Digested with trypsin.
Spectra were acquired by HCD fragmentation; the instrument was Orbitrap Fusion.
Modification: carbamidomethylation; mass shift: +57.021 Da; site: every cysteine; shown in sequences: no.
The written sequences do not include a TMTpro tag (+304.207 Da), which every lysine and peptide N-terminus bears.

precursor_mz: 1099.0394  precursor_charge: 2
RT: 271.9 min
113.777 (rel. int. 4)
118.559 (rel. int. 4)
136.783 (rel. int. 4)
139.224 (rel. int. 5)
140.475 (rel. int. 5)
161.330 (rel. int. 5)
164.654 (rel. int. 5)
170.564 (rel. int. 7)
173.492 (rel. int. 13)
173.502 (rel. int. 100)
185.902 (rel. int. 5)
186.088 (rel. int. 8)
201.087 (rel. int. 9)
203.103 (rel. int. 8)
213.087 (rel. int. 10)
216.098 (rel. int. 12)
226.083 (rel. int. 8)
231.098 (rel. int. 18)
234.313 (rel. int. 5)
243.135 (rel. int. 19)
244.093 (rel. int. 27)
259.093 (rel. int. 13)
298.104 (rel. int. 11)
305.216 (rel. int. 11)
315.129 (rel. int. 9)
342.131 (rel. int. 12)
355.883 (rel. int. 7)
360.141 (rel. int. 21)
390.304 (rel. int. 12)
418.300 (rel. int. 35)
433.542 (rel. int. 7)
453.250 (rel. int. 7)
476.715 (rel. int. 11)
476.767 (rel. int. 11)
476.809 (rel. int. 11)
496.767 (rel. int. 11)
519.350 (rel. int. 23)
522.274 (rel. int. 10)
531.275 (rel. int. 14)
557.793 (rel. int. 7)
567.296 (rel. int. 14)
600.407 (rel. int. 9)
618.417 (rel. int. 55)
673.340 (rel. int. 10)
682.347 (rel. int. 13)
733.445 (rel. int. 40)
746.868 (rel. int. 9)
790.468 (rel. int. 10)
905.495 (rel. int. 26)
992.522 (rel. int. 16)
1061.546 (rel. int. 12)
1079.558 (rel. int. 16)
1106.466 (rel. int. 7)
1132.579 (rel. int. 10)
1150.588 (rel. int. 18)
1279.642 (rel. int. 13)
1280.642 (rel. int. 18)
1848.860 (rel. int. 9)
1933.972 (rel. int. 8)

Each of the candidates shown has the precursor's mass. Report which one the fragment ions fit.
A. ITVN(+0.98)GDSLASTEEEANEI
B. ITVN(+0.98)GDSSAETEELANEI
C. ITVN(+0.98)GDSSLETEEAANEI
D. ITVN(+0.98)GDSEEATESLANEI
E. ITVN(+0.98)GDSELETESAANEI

B, sequence ITVN(+0.98)GDSSAETEELANEI. Ion types: b and y; matched: 7 for A, 10 for B, 8 for C, 7 for D and 7 for E.

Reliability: confident
What each peak is: 418.300 b1; 519.350 b2; 618.417 b3; 733.445 b4; 790.468 b5; 905.495 b6; 992.522 b7; 1079.558 b8; 1150.588 b9; 1279.642 b10; 243.135 y2-H2O; 600.407 b3-H2O; 1061.546 b8-H2O; 1132.579 b9-H2O; 390.304 a1; 315.129 ANE internal; 342.131 ETE-H2O internal; 360.141 ETE internal; 305.216 whole tag; 1280.642 b10 isotope